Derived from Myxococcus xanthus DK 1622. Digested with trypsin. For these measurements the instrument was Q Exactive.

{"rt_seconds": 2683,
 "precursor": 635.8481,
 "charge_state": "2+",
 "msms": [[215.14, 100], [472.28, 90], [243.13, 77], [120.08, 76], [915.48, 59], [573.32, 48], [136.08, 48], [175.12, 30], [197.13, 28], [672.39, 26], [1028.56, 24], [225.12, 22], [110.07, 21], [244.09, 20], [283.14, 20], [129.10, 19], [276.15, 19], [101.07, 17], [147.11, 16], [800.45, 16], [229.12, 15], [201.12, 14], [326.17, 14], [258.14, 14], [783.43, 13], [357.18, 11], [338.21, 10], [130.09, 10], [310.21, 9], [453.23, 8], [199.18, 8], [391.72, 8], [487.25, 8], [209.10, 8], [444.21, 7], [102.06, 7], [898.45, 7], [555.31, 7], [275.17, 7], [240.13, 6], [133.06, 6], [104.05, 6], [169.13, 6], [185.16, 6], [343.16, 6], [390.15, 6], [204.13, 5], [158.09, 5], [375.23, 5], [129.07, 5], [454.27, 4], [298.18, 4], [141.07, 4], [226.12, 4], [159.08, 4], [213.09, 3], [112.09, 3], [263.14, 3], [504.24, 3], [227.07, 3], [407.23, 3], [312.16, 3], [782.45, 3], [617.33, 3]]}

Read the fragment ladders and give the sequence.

Since the precursor at m/z 635.8481 has charge 2+, its neutral mass is 1269.682 Da.

In the y series, reading runs from the C-terminus and begins at water plus a proton (19.018):
y1 147.11: +128.09 = K
y2 276.15: +129.04 = E
y3 375.23: +99.08 = V
y4 472.28: +97.05 = P
y5 573.32: +101.04 = T
y6 672.39: +99.07 = V
y7 800.45: +128.06 = Q
y8 915.48: +115.03 = D
y9 1028.56: +113.08 = L/I
Taking the last y ion from MH+ leaves 242.13 = a gap (could be E + L/I, or K + N, in either order)

Combined: (242.13 Da)LDQVTPVEK. These steps give only the mass of each gap. Each L may be isoleucine.

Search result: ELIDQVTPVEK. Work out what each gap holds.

EL accounts for the 242.13 gap (calc. 242.127).
Its calculated mass is 1269.682 Da, and the precursor gives 1269.682.

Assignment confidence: 99%
Assignments: 147.11 -> y1; 276.15 -> y2; 375.23 -> y3; 472.28 -> y4; 573.32 -> y5; 672.39 -> y6; 800.45 -> y7; 915.48 -> y8; 1028.56 -> y9; 243.13 -> b2; 129.10 -> y1-H2O; 130.09 -> y1-NH3; 258.14 -> y2-H2O; 454.27 -> y4-H2O; 555.31 -> y5-H2O; 782.45 -> y7-H2O; 783.43 -> y7-NH3; 391.72 -> y7-H2O^2; 898.45 -> y8-NH3; 225.12 -> b2-H2O; 338.21 -> b3-H2O; 453.23 -> b4-H2O; 102.06 -> a1; 215.14 -> a2; 169.13 -> int. PV-CO; 197.13 -> int. PV; 201.12 -> int. VT; 229.12 -> int. ID; 244.09 -> int. DQ; 298.18 -> int. VTP; 326.17 -> int. PVE; 343.16 -> int. DQV; 357.18 -> int. IDQ; 444.21 -> int. DQVT; 101.07 -> immonium Q